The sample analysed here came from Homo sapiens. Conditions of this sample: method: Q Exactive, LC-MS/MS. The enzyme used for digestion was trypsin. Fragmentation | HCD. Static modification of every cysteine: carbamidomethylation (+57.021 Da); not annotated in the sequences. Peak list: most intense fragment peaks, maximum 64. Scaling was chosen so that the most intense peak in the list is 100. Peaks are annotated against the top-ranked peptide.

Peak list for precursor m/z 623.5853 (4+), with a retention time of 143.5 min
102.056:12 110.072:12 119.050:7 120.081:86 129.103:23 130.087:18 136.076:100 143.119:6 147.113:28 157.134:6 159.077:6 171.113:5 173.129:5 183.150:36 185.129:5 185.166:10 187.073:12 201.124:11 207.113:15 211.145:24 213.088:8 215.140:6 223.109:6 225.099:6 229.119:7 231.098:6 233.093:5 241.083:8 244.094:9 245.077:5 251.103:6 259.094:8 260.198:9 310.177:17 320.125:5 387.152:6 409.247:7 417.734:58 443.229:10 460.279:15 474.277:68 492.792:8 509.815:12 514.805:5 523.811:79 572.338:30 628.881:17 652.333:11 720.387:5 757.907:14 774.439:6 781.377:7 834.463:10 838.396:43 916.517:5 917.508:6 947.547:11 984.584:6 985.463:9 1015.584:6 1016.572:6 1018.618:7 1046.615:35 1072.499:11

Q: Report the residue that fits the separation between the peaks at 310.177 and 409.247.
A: Observed difference: 99.070. Matching residue: valine (V). Residue mass: 99.068.

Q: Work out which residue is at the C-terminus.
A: K = lysine.

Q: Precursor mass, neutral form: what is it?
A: 2490.312 Da, calculated as (m/z − 1.00728) × 4.

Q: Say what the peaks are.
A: y1+ = 147.113 | y2+ = 310.177 | y3+ = 409.247 | y5+ = 652.333 | y6+ = 781.377 | y7+ = 838.396 | y8+ = 985.463 | y9+ = 1072.499 | b2+ = 185.129 | b8+ = 834.463 | b8++ = 417.734 | b9+ = 947.547 | b9++ = 474.277 | b10+ = 1046.615 | b10++ = 523.811 | b11++ = 572.338 | b12++ = 628.881 | y1-H2O+ = 129.103 | y1-NH3+ = 130.087 | b10-H2O++ = 514.805 | a2+ = 157.134 | a10+ = 1018.618 | int AD-CO = 159.077 | int PI-CO = 183.150 | int AD = 187.073 | int DL-CO = 201.124 | int PI = 211.145 | int YS-CO = 223.109 | int DL = 229.119 | int YS-H2O = 233.093 | int EN = 244.094 | int YS = 251.103 | imm E = 102.056 | imm H = 110.072 | imm F = 120.081 | imm Y = 136.076

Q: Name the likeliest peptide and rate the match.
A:
* LALRHGADLVPIYSFGENEVYK (almost certain)

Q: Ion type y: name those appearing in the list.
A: y1, y2, y3, y5, y6, y7, y8 and y9.

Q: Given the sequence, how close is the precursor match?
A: The calculated m/z comes out at 623.5800, for an error of +8.6 ppm.

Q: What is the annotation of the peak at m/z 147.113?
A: The signal at m/z 147.113 corresponds to y1+, namely the last residue (K), charge 1+.